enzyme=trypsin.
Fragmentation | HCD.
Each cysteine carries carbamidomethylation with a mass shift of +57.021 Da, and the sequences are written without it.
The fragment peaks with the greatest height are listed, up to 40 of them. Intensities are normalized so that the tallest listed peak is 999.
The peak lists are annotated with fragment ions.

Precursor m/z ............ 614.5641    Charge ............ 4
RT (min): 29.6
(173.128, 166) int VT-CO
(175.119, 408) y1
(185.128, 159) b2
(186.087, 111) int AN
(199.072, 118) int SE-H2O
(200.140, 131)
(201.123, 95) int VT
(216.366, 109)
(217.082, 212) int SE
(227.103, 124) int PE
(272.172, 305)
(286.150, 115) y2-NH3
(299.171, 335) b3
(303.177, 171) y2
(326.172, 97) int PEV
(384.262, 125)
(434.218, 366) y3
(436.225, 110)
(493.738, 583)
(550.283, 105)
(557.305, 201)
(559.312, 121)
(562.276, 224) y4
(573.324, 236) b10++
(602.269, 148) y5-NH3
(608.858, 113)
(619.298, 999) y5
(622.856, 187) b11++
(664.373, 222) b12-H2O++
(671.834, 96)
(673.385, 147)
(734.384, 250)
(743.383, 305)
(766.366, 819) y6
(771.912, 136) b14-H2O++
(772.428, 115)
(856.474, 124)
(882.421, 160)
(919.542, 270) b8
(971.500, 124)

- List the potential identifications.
  LANIKLEHPEVTQSEFGQMQR [99%]

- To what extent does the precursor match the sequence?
  The theoretical value, m/z 614.5654, yields a relative error of -2.1 ppm.

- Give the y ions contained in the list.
  y1, y2, y3, y4, y5 and y6.